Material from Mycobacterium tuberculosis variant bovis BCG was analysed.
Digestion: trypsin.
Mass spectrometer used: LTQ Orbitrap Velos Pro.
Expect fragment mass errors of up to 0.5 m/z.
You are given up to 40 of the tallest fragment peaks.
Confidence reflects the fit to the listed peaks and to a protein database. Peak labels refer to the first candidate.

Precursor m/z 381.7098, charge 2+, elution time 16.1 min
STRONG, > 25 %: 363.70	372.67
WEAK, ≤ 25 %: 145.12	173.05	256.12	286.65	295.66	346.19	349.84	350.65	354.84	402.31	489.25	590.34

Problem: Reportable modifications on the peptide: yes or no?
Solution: None.

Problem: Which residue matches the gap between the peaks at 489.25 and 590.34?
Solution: Measured gap 101.09 versus residue mass 101.05: a match to threonine (T).

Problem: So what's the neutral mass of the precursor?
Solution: 761.405 Da [(m/z − 1.00728) × 2].

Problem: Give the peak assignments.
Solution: 173.05 -> b2 | 295.66 -> y5++ | 372.67 -> precursor-H2O++ | 489.25 -> y4 | 590.34 -> y5

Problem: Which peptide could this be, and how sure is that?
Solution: ATTSNIR - secure

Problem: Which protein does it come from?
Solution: UPF0182 protein Rv3193c (Rv3193c, P9WFL3), residues 363 to 369.

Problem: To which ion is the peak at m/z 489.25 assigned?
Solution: m/z 489.25: y4, the last 4 residues (SNIR), charge 1+.